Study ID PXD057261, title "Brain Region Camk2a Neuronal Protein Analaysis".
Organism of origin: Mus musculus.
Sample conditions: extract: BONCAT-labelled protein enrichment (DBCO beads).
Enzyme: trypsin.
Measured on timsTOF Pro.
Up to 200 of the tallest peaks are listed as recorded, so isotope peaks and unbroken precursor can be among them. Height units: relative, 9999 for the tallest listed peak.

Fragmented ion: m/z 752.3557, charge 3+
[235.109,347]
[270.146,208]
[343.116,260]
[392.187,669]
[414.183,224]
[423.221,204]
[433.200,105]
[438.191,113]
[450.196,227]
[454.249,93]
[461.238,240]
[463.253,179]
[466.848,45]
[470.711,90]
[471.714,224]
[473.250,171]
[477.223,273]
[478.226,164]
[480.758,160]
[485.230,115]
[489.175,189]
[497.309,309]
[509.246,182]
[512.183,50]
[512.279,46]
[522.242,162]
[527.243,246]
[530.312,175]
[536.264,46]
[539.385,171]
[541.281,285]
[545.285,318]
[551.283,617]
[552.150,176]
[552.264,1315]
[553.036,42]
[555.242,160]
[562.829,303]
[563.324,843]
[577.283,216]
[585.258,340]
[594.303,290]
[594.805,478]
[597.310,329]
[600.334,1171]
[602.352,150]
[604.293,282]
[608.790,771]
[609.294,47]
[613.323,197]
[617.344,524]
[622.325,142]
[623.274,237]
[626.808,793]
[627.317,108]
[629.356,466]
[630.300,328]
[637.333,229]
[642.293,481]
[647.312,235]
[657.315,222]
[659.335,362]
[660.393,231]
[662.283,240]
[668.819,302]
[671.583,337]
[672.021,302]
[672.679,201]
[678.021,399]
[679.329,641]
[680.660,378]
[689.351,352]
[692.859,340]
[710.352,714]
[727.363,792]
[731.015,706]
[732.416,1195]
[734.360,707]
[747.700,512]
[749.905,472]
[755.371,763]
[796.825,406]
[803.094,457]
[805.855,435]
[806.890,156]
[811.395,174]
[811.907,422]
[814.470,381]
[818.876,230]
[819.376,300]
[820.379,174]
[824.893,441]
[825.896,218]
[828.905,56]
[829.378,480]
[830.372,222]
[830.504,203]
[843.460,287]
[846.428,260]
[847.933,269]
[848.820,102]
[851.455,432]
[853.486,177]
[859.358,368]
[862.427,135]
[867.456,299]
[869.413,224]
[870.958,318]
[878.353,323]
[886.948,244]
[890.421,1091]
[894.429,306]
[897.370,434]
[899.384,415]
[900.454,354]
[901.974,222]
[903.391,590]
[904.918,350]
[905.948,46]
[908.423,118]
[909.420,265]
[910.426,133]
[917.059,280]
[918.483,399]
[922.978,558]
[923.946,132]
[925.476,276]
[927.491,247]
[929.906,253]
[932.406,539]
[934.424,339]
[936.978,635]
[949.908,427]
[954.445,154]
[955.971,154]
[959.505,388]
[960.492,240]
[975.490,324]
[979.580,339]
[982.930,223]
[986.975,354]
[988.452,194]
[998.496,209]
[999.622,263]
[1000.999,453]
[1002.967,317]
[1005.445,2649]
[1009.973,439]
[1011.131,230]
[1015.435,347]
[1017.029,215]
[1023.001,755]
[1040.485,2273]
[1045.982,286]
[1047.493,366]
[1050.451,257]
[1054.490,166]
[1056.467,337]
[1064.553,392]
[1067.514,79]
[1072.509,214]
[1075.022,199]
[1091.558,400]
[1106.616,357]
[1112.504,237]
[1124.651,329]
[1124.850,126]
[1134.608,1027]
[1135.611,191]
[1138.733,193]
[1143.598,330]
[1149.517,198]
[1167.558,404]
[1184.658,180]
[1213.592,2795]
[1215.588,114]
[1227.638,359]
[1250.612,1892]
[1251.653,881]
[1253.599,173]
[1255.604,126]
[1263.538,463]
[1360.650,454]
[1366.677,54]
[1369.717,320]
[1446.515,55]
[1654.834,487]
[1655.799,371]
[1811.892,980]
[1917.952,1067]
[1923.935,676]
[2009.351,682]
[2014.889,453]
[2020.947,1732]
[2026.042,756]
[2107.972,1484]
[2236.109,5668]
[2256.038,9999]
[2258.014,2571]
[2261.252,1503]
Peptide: FSDTRPWDPLNDM[Oxidation]IQFEK 0.90
Elemental formula: C101H147N25O32S
Theoretical neutral mass: 2254.0365 Da
Intensity explained: 15%
Bonds covered: 10 of 17
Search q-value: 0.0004
From protein: Oxysterol-binding protein-related protein 8 (Osbpl8, B9EJ86)
Residues: 745-762
Species: Mus musculus
Observed mass: 2254.045 Da
Ion assignments:
mz,ion
1005.445,b8
1040.485,y8
1250.612,y10
2020.947,y16
2107.972,y17
890.421,b7
551.283,y4
824.893,y13^2
235.109,b2
545.285,y9-CH4SO^2
894.429,y14-NH3^2
1045.982,b17-H2O^2
909.420,y7-NH3
577.283,y9^2
423.221,y3
811.395,y6
1054.490,y17^2
862.427,a7
910.426,y7-NH3 iso1
908.423,y7-H2O
1215.588,b10